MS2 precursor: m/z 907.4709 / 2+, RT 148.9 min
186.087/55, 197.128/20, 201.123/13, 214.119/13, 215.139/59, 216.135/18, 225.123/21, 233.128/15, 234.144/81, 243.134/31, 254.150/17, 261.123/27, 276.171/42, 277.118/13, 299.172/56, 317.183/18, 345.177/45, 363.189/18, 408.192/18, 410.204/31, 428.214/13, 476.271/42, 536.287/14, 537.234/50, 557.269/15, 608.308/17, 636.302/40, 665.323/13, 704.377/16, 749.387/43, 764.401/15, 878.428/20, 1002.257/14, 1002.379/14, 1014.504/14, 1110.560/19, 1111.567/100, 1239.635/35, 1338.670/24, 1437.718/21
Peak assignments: 186.087 [int(GQ)], 215.139 [a2], 216.135 [y2-H2O], 225.123 [b2-H2O], 233.128 [int(PY-CO)], 234.144 [y2], 243.134 [b2], 261.123 [int(PY)], 276.171 [int(FK)], 277.118 [int(FE)], 299.172 [int(LGQ)], 345.177 [y3-H2O], 363.189 [y3], 408.192 [int(PYF)], 410.204 [b4-H2O], 428.214 [b4], 476.271 [y4], 536.287 [int(FKPY)], 537.234 [int(PYFE)], 557.269 [b5-H2O], 636.302 [int(PYFEV)], 704.377 [y6], 749.387 [y12-NH3(2+)], 1014.504 [y8], 1110.560 [b9], 1111.567 [y9], 1338.670 [b11]
Candidate: ELGQFKPYFEVLESK
Match confidence: 0.99
Other contenders: none
Modifications: none
Formula: C86H128N18O25
Calculated monoisotopic mass: 1812.9298 Da
Precursor error: -1.4 ppm
Explained intensity: 80%
Protein's organism: Chlorobaculum tepidum
Precursor neutral mass: 1812.927 Da
Order taken from the database: E1-L2, G3-Q4, F5-K6, Y8-F9, E10-V11, S14-K15

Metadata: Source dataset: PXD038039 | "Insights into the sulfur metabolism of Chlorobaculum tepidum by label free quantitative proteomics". The sample was sourced from Chlorobaculum tepidum TLS. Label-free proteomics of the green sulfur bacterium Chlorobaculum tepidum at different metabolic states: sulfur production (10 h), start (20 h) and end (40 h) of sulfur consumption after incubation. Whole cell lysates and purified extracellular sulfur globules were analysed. Recorded for this sample: material: whole cell lysate; time: 40 hours post incubation. enzyme=trypsin. Fragmentation was carried out by HCD.